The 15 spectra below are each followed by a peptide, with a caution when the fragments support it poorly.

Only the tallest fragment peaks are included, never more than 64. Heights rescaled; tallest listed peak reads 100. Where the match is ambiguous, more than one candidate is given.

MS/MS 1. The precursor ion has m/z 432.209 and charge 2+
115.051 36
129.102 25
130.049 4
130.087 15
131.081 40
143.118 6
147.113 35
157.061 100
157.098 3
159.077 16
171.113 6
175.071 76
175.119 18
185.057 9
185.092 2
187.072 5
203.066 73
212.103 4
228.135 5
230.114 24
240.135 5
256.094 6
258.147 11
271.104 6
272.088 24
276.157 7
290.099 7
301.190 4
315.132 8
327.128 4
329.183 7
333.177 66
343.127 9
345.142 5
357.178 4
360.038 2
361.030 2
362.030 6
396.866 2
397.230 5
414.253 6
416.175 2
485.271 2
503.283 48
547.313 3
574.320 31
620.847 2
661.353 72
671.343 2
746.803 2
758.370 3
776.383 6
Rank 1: SDSAAVGEK
P(correct): 0.99
PTMs: none
Calculated mass: 862.4032 Da
Explained intensity: 74%
Bonds covered: 7 of 8
Peaks accounted for: 147.11: y1; 276.16: y2; 333.18: y3; 503.28: y5; 574.32: y6; 661.35: y7; 776.38: y8; 203.07: b2; 290.10: b3; 129.10: y1-H2O; 130.09: y1-NH3; 258.15: y2-H2O; 485.27: y5-H2O; 758.37: y8-H2O; 185.06: b2-H2O; 272.09: b3-H2O; 343.13: b4-H2O; 175.07: a2; 131.08: int(SA-CO); 143.12: int(AV-CO); 157.10: int(VG); 159.08: int(SA); 171.11: int(AV); 187.07: int(GE); 212.10: int(SAA-H2O); 228.14: int(AVG); 230.11: int(SAA); 329.18: int(SAAV); 345.14: int(DSAA); 357.18: int(AVGE)

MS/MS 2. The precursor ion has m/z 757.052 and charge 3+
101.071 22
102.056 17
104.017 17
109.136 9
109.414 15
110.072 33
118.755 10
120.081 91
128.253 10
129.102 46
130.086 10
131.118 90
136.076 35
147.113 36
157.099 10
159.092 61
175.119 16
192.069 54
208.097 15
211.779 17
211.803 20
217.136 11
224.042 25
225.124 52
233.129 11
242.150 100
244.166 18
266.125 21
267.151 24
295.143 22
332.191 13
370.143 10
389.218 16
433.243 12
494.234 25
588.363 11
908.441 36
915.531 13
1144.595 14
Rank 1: IQFFLSQNFHVAEQFTGQK
P(correct): 0.90
PTMs: none
Calculated mass: 2268.1328 Da
Explained intensity: 47%
Bonds covered: 7 of 18
Peaks accounted for: 147.11: y1; 332.19: y3; 433.24: y4; 908.44: y8; 1144.60: y10; 242.15: b2; 389.22: b3; 129.10: y1-H2O; 130.09: y1-NH3; 225.12: b2-NH3; 101.07: imm(Q); 102.06: imm(E); 110.07: imm(H); 120.08: imm(F)

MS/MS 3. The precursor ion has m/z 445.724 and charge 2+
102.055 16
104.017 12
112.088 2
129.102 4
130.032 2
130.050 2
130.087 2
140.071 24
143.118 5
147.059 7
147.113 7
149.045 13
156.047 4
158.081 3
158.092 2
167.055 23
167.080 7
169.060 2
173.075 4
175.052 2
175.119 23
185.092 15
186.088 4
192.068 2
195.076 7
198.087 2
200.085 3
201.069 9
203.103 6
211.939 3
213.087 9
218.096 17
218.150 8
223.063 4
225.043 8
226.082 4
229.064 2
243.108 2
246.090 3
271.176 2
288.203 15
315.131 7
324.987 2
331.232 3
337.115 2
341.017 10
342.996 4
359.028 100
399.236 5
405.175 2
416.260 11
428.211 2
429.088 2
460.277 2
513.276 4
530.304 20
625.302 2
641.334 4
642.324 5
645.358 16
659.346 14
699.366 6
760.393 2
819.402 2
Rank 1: AC[+71.0371]GQEIAK
P(correct): 0.90
Peaks accounted for: 147.11: y1; 218.15: y2; 331.23: y3; 460.28: y4; 645.36: y6; 819.40: y7; 246.09: b2; 129.10: y1-H2O; 130.09: y1-NH3; 218.10: a2; 102.06: imm(E)
Apparently also in the isolation window: ETENQLR, 2+, precursor 445.22. Ions: 175.12: y1; 288.20: y2; 416.26: y3; 530.30: y4; 659.35: y5; 760.39: y6

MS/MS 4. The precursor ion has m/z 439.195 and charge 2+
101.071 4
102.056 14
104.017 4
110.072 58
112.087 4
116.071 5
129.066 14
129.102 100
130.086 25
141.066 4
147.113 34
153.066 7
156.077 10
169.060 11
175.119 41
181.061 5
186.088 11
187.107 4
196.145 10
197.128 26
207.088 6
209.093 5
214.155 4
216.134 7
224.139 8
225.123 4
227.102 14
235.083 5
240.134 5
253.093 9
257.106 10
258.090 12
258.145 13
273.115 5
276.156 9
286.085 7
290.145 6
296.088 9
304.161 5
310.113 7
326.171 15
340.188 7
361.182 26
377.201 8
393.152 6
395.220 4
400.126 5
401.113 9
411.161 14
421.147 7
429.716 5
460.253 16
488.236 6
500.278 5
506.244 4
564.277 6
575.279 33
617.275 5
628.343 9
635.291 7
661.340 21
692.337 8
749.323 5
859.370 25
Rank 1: QC[+71.0371]DVADR
P(correct): 0.90
Peaks accounted for: 175.12: y1; 290.15: y2; 361.18: y3; 460.25: y4; 575.28: y5; 749.32: y6; 286.09: b2-NH3; 400.13: b3-H2O; 401.11: b3-NH3; 101.07: a1; 112.09: imm(R-NH3)

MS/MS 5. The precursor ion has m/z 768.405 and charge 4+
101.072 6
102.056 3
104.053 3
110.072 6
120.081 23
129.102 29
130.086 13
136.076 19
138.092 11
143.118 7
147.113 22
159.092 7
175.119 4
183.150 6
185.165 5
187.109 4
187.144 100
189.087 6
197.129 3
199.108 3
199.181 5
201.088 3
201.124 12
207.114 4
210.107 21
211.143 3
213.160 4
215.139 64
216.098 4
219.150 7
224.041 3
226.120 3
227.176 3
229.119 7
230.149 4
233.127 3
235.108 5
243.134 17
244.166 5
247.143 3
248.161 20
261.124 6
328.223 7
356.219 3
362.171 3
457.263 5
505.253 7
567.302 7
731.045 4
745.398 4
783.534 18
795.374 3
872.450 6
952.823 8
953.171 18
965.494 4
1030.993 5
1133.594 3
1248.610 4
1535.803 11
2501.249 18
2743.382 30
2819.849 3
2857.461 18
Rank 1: TLIELWEEHREVFGGVEGDRFPLLTK
P(correct): 0.90
PTMs: none
Calculated mass: 3069.5924 Da
Explained intensity: 65%
Bonds covered: 7 of 25
Peaks accounted for: 147.11: y1; 248.16: y2; 2501.25: y21; 2743.38: y23; 952.82: y24 3+; 215.14: b2; 328.22: b3; 457.26: b4; 1535.80: b12; 129.10: y1-H2O; 130.09: y1-NH3; 230.15: y2-H2O; 197.13: b2-H2O; 187.14: a2; 183.15: int(PL-CO); 199.18: int(LI-CO); 201.12: int(EV-CO); 211.14: int(PL); 219.15: int(VF-CO); 227.18: int(LI); 229.12: int(EV); 243.13: int(IE); 247.14: int(VF); 356.22: int(LIE); 102.06: imm(E); 110.07: imm(H); 120.08: imm(F); 159.09: imm(W)

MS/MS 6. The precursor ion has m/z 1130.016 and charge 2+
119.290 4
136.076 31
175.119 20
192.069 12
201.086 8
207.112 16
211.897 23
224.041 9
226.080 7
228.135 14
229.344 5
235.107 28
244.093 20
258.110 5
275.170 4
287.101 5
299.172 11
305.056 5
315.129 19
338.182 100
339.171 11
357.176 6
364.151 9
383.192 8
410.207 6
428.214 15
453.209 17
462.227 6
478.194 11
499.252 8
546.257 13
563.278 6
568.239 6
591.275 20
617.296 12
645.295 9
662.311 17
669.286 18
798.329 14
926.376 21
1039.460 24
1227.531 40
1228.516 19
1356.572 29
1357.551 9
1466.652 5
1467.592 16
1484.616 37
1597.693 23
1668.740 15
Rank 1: YAENLALQEGMLQETDDYR
P(correct): 0.99
PTMs: none
Calculated mass: 2258.0161 Da
Explained intensity: 79%
Bonds covered: 16 of 18
Peaks accounted for: 175.12: y1; 338.18: y2; 453.21: y3; 568.24: y4; 669.29: y5; 798.33: y6; 926.38: y7; 1039.46: y8; 1227.53: y10; 1356.57: y11; 1484.62: y12; 1597.69: y13; 1668.74: y14; 235.11: b2; 364.15: b3; 478.19: b4; 591.28: b5; 662.31: b6; 1467.59: y12-NH3; 645.30: b6-NH3; 207.11: a2; 563.28: a5; 201.09: int(AE); 226.08: int(EN-H2O); 228.14: int(NL); 244.09: int(EN); 258.11: int(QE); 299.17: int(NLA); 315.13: int(AEN); 357.18: int(ENL); 428.21: int(AENL); 136.08: imm(Y)

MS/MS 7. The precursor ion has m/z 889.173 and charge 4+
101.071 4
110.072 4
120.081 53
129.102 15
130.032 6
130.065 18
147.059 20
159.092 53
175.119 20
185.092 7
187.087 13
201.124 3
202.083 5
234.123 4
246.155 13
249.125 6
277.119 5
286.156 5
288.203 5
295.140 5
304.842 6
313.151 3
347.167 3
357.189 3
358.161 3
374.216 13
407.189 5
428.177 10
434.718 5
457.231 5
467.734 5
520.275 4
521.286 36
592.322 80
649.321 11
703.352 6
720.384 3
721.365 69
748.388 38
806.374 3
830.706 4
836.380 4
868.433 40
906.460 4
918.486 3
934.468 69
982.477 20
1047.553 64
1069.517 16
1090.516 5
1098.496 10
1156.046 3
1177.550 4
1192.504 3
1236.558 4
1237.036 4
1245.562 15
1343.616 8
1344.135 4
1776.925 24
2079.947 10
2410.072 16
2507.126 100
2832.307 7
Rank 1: KYDIEVWIPSQDTYREISSC[+71.0371]SNFEAFQAR
P(correct): 0.90
Peaks accounted for: 175.12: y1; 246.16: y2; 374.22: y3; 521.29: y4; 592.32: y5; 721.37: y6; 868.43: y7; 434.72: y7 2+; 982.48: y8; 1069.52: y9; 2079.95: y17; 2410.07: y20; 2507.13: y21; 836.38: y21 3+; 407.19: b3; 520.28: b4; 649.32: b5; 748.39: b6; 934.47: b7; 467.73: b7 2+; 1047.55: b8; 1343.62: b22 2+; 357.19: y3-NH3; 703.35: y6-H2O; 1245.56: y21-NH3 2+; 185.09: int(PS); 201.12: int(IS); 202.08: int(SN); 249.13: int(FE-CO); 277.12: int(FE); 286.16: int(VW); 295.14: int(PSQ-H2O); 313.15: int(PSQ); 358.16: int(DIE); 428.18: int(PSQD); 457.23: int(DIEV); 101.07: imm(Q); 120.08: imm(F); 159.09: imm(W)

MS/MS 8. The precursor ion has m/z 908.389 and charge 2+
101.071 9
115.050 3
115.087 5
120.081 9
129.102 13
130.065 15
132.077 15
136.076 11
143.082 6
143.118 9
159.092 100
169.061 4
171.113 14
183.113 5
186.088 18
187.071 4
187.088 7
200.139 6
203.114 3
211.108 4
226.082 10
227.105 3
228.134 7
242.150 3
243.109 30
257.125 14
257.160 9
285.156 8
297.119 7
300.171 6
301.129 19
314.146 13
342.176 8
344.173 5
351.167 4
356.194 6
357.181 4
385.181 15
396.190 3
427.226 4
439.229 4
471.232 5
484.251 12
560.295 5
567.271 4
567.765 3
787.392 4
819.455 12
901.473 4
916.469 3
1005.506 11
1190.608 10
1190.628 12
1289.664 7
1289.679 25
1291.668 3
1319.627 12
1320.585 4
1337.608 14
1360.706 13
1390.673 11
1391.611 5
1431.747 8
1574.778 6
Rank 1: [Gln->pyro-Glu]-QM[Oxidation]SYDEFLENADVQK
P(correct): 0.60
Peaks accounted for: 560.30: y5; 916.47: y8; 129.10: y1-H2O; 257.16: y2-H2O; 101.07: imm(Q); 120.08: imm(F); 136.08: imm(Y)

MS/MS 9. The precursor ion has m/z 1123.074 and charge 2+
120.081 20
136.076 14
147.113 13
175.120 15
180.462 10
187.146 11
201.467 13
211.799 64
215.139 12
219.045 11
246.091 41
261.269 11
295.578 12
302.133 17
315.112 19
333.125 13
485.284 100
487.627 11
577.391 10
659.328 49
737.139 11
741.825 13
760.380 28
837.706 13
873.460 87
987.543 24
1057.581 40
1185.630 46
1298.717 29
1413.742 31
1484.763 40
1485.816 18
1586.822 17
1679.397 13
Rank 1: MNSVDLTADLQALLTC[+71.0371]PNVR
P(correct): 0.90
Peaks accounted for: 175.12: y1; 485.28: y4; 659.33: y5; 760.38: y6; 873.46: y7; 1057.58: y9; 1185.63: y10; 1298.72: y11; 1413.74: y12; 1484.76: y13; 246.09: b2; 333.13: b3; 1586.82: b15; 315.11: b3-H2O; 215.14: int(LT); 302.13: int(SVD)

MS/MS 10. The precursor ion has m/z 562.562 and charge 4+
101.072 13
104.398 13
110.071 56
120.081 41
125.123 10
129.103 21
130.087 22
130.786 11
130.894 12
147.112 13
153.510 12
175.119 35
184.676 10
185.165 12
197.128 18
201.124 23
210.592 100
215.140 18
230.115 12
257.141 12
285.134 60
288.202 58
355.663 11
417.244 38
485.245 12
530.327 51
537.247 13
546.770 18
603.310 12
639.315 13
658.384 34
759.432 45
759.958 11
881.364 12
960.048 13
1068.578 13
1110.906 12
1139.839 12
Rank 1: HFSLLAGDHNLAIVTQLELR
P(correct): 0.99
PTMs: none
Calculated mass: 2246.2172 Da
Explained intensity: 58%
Bonds covered: 10 of 19
Peaks accounted for: 175.12: y1; 288.20: y2; 417.24: y3; 530.33: y4; 658.38: y5; 759.43: y6; 285.13: b2; 485.25: b4; 546.77: b10 2+; 603.31: b11 2+; 257.14: a2; 201.12: int(SL); 230.12: int(TQ); 101.07: imm(Q); 110.07: imm(H); 120.08: imm(F)

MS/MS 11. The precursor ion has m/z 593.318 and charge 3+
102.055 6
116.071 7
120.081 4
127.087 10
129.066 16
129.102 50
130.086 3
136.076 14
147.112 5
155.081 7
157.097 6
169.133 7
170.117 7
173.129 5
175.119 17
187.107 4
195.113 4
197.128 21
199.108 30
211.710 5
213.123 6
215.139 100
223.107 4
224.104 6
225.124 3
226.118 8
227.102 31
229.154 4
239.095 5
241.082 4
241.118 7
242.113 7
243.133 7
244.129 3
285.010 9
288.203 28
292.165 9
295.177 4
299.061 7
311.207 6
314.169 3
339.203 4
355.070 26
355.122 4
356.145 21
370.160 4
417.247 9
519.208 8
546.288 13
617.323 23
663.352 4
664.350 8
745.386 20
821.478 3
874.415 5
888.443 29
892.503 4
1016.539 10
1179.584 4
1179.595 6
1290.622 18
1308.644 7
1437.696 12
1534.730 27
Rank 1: GPSVVDVMTAGAHGVPRK
P(correct): 0.90
PTMs: none
Calculated mass: 1776.9305 Da
Explained intensity: 13%
Bonds covered: 5 of 17
Peaks accounted for: 147.11: y1; 821.48: y8; 892.50: y9; 155.08: b2; 242.11: b3; 129.10: y1-H2O; 130.09: y1-NH3; 224.10: b3-H2O; 127.09: a2

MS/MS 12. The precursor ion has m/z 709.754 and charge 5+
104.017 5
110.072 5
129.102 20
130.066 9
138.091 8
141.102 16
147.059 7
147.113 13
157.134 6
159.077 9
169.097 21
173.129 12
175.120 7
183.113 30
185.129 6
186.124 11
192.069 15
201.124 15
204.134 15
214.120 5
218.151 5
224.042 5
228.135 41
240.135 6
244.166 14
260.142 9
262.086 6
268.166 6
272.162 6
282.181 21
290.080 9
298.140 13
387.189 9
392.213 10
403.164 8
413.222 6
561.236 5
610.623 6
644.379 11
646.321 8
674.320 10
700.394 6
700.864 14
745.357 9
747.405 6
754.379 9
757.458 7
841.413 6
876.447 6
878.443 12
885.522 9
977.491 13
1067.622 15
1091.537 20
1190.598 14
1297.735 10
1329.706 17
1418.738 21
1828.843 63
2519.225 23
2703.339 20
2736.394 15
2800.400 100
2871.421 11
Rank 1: TGIDC[+71.0371]LAPALGSVHGPYKGEPNLGFKEM[+15.9949]EEIGK
P(correct): 0.90
Peaks accounted for: 147.11: y1; 204.13: y2; 754.38: y13 2+; 2519.23: y23; 2703.34: y25; 2800.40: y26; 2871.42: y27; 159.08: b2; 272.16: b3; 387.19: b4; 561.24: b5; 674.32: b6; 745.36: b7; 129.10: y1-H2O; 186.12: y2-H2O; 2736.39: y26-CH4SO; 244.17: a3; 646.32: a6; 240.14: int(APA); 282.18: int(LAP); 403.16: int(IDC[+71.0371]); 110.07: imm(H)

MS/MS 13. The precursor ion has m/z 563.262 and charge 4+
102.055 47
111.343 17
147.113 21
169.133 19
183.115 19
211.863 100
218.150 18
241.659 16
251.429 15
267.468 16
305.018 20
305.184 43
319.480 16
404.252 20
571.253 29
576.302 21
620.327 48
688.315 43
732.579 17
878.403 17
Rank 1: DLHGHQPEGTSVNEESEVSAK
P(correct): 0.90
PTMs: none
Calculated mass: 2249.0196 Da
Explained intensity: 51%
Bonds covered: 7 of 20
Peaks accounted for: 147.11: y1; 218.15: y2; 305.18: y3; 404.25: y4; 620.33: y6; 878.40: y8; 688.32: b6; 571.25: b11-H2O 2+; 102.06: imm(E)

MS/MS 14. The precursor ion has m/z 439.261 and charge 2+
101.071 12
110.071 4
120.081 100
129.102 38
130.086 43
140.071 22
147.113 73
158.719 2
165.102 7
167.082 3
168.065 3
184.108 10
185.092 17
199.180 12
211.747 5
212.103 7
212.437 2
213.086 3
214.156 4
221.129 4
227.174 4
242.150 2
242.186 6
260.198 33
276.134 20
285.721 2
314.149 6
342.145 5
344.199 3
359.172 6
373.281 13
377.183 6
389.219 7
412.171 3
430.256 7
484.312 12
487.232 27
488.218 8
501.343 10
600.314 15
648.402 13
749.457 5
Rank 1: QTFQILK
P(correct): 0.99
PTMs: none
Calculated mass: 876.5069 Da
Explained intensity: 81%
Bonds covered: 5 of 6
Peaks accounted for: 147.11: y1; 260.20: y2; 373.28: y3; 501.34: y4; 749.46: y6; 377.18: b3; 129.10: y1-H2O; 130.09: y1-NH3; 242.19: y2-H2O; 484.31: y4-NH3; 212.10: b2-H2O; 213.09: b2-NH3; 359.17: b3-H2O; 487.23: b4-H2O; 488.22: b4-NH3; 600.31: b5-H2O; 101.07: a1; 430.26: parent-H2O 2+; 199.18: int(IL-CO); 214.16: int(QI-CO); 227.17: int(IL); 242.15: int(QI); 276.13: int(FQ); 389.22: int(FQI); 120.08: imm(F)

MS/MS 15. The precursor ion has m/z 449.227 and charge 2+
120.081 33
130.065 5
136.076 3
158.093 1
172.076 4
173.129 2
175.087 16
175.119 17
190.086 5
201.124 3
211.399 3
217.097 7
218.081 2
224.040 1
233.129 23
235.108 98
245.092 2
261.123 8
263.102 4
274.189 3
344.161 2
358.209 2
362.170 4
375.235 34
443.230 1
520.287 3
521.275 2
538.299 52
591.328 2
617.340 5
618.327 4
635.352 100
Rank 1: DFPYTVR
P(correct): 0.99
PTMs: none
Calculated mass: 896.4392 Da
Explained intensity: 90%
Bonds covered: 5 of 6
Peaks accounted for: 175.12: y1; 274.19: y2; 375.24: y3; 538.30: y4; 635.35: y5; 263.10: b2; 158.09: y1-NH3; 358.21: y3-NH3; 520.29: y4-H2O; 521.28: y4-NH3; 617.34: y5-H2O; 618.33: y5-NH3; 245.09: b2-H2O; 235.11: a2; 173.13: int(TV-CO); 201.12: int(TV); 233.13: int(PY-CO); 261.12: int(PY); 344.16: int(PYT-H2O); 362.17: int(PYT); 120.08: imm(F); 136.08: imm(Y)

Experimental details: Species of origin: Bacillus subtilis subsp. subtilis str. 168. Digestion of the proteins employed trypsin. Run on Q Exactive.